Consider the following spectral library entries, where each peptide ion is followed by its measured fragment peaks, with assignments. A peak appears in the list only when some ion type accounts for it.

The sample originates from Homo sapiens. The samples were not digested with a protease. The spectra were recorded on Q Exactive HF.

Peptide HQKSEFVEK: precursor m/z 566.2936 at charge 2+
84.045 10 imm. E-H2O
84.081 60 imm. K-NH3
101.071 6 imm. Q
102.055 6 imm. E
110.072 100 imm. H
120.081 9 imm. F
129.103 64 y1-H2O
130.087 13 y1-NH3
147.113 24 y1
217.082 3 internal-SE
248.114 5 b2-H2O
249.098 13 b2-NH3
258.145 20 y2-H2O
266.125 23 b2
276.156 14 y2
364.151 4 internal-SEF
375.225 3 y3
522.291 4 y4
720.359 5 y6-H2O
738.366 13 y6
757.363 6 b6
856.432 7 b7
866.462 25 y7
977.497 5 y8-NH3
Assignment confidence: confident

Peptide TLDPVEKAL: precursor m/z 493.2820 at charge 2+
72.082 12 imm. V
74.061 10 a1
84.045 4 imm. E-H2O
84.082 6 imm. K-NH3
86.097 24 imm. L/I
102.056 2 imm. E
132.103 4 y1
185.093 2 internal-DP-CO
187.145 100 a2
197.129 3 b2-H2O
200.140 2 internal-KA
203.140 2 y2
213.088 2 internal-DP
215.140 29 b2
229.119 3 internal-LD
240.135 9 internal-EK-H2O
258.145 4 internal-EK
312.157 6 b3-H2O
326.172 5 internal-LDP
329.184 2 internal-EKA
330.167 13 b3
331.235 8 y3
357.215 2 internal-VEK
441.200 9 internal-DPVE
454.267 9 internal-PVEK
460.279 9 y4
525.306 11 internal-PVEKA
559.345 3 y5
656.400 38 y6
771.428 14 y7
Assignment confidence: confident

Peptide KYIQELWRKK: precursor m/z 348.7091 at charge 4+
101.071 11 imm. Q
102.055 11 imm. E
129.103 100 y1-H2O
130.086 13 y1-NH3
136.076 8 imm. Y
147.113 9 y1
159.092 16 imm. W
275.140 5 b2-NH3
292.166 10 b2
309.193 19 y4 2+
405.249 8 b3
431.310 7 y3
617.386 10 y4
Assignment confidence: confident